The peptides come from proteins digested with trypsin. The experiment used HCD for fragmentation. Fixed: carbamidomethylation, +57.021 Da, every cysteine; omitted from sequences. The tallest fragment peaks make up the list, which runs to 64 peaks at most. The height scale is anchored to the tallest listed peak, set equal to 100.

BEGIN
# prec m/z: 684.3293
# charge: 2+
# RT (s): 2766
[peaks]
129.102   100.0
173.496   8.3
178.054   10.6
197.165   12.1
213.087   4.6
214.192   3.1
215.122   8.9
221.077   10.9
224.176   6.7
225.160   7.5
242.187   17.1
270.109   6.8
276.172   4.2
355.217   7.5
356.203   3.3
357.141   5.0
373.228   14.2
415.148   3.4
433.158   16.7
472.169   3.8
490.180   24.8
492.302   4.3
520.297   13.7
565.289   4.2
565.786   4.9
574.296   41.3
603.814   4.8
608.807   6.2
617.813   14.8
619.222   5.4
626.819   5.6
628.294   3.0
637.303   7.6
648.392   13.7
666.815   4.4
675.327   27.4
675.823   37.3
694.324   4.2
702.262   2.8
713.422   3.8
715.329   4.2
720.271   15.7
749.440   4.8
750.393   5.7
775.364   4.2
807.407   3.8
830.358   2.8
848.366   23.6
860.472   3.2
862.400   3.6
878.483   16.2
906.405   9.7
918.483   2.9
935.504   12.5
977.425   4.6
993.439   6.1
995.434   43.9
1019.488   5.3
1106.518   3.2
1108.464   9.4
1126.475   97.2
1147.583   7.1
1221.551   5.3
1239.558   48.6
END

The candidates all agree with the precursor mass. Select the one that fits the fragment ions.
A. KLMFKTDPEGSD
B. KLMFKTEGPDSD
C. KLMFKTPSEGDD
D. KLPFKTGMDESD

The answer is B, KLMFKTEGPDSD.

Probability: 99%
Peak annotations:
- internal-PD, 213.087
- a2, 214.192
- y2, 221.077
- b2-H2O, 224.176
- b2-NH3, 225.160
- b2, 242.187
- internal-GPD, 270.109
- internal-FK, 276.172
- b3-H2O, 355.217
- b3-NH3, 356.203
- internal-GPDS, 357.141
- b3, 373.228
- y4-H2O, 415.148
- y4, 433.158
- y5-H2O, 472.169
- y5, 490.180
- a4, 492.302
- b4, 520.297
- b10-H2O++, 565.289
- b10-NH3++, 565.786
- b10++, 574.296
- b11-H2O++, 608.807
- b11++, 617.813
- y6, 619.222
- b5, 648.392
- parent-H2O++, 675.327
- parent-NH3++, 675.823
- y7-H2O, 702.262
- y7, 720.271
- b6, 749.440
- y8-H2O, 830.358
- y8, 848.366
- b7-H2O, 860.472
- b7, 878.483
- b8-NH3, 918.483
- b8, 935.504
- y9-H2O, 977.425
- y9, 995.434
- y10-H2O, 1108.464
- y10, 1126.475
- b10, 1147.583
- y11-H2O, 1221.551
- y11, 1239.558